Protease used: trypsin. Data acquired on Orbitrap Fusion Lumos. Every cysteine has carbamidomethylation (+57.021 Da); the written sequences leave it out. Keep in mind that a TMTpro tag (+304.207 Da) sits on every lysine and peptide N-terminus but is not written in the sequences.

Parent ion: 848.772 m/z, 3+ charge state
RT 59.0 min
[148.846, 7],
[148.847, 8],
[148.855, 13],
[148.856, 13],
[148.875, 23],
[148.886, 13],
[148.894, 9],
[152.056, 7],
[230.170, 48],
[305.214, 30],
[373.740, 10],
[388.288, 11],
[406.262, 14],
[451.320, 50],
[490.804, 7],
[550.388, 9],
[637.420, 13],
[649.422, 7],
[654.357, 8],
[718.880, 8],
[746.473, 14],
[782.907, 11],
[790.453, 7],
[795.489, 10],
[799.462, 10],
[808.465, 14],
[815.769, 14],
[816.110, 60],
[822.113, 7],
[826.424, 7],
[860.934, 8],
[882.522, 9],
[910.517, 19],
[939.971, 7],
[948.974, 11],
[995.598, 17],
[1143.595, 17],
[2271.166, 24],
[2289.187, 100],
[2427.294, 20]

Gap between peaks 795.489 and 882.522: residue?
The match is serine (S): gap 87.033, residue mass 87.032.

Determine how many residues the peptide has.
Residues: 14.

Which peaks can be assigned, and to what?
451.320 [y1 +K], 550.388 [y2 +V], 637.420 [y3 +S], 795.489 [y5 +SA], 882.522 [y6 +S], 490.804 [b3++ +NEK], 654.357 [b6-H3PO4++], 718.880 [b7-H3PO4++], 782.907 [b8-H3PO4++], 826.424 [b9-H3PO4++], 948.974 [b12-H3PO4++], 816.110 [parent-H3PO4+++], 305.214 [intact tag]

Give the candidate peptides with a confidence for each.
NEKS[Phospho]EEEQSSASVK
Posterior probability: 99%

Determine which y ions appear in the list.
y1, y2, y3, y5 and y6.